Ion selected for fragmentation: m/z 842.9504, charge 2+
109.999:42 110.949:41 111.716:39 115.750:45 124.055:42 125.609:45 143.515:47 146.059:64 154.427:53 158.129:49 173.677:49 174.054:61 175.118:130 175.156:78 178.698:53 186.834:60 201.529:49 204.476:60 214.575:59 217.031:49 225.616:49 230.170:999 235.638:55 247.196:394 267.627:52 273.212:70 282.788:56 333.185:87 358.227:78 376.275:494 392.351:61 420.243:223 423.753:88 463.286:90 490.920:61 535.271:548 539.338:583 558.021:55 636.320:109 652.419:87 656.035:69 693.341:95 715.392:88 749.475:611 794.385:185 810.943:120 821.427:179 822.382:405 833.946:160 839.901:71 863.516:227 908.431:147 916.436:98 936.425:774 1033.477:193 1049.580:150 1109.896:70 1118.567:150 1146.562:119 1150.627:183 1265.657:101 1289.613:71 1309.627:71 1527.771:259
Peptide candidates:
- [+229.1629]-W[+3.9949]DTGENPIYK[+229.1629] - 90%
Molecular formula: C71[13C]8H119N15[15N]2O23
Calculated mass: 1683.8874 Da
Mass error: -0.7 ppm
Explained intensity: 67%
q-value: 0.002
Precursor neutral mass: 1683.886 Da
Peaks accounted for: 376.275 = y1, 539.338 = y2, 652.419 = y3, 749.475 = y4, 863.516 = y5, 1049.580 = y7, 1150.627 = y8, 1265.657 = y9, 420.243 = b1, 535.271 = b2, 636.320 = b3, 693.341 = b4, 822.382 = b5, 936.425 = b6, 1033.477 = b7, 1146.562 = b8, 1309.627 = b9, 423.753 = y5-17(2+), 794.385 = a5, 908.431 = a6, 1118.567 = a8, 833.946 = p-18(2+), 230.170 = intact tag

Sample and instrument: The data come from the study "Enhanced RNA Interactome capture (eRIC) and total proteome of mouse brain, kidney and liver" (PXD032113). The sample analysed here came from Mus musculus. The enzyme used for digestion was trypsin. Measurements were performed with Orbitrap Fusion Lumos as the instrument.